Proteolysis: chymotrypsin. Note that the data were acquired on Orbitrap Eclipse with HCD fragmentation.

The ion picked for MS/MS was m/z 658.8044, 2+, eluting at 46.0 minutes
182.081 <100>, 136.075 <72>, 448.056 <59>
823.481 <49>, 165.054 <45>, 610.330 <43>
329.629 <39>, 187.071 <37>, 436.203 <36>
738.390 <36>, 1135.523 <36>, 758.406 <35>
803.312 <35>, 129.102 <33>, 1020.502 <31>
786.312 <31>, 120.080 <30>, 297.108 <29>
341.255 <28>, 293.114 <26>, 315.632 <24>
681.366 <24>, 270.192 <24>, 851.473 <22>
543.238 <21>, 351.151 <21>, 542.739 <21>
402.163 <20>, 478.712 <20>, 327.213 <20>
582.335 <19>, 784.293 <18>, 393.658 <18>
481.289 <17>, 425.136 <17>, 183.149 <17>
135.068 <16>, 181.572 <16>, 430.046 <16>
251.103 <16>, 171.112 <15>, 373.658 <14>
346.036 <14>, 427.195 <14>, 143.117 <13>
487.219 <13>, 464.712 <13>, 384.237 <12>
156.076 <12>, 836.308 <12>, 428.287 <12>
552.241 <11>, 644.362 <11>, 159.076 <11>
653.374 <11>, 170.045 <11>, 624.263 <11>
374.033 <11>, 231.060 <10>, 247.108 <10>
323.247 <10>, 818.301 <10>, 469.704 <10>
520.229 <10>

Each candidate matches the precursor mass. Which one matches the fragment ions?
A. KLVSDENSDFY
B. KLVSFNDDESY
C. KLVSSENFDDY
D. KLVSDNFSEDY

Chosen: C (KLVSSENFDDY). The b and y ions that match come to 4 for A, 4 for B, 8 for C and 6 for D.

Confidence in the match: confident
Ions assigned: 182.081 is y1, 297.108 is y2, 341.255 is b3, 428.287 is b4, 644.362 is b6, 758.406 is b7, 1020.502 is b9, 1135.523 is b10, 323.247 is b3-H2O, 120.080 is F immonium, 136.075 is Y immonium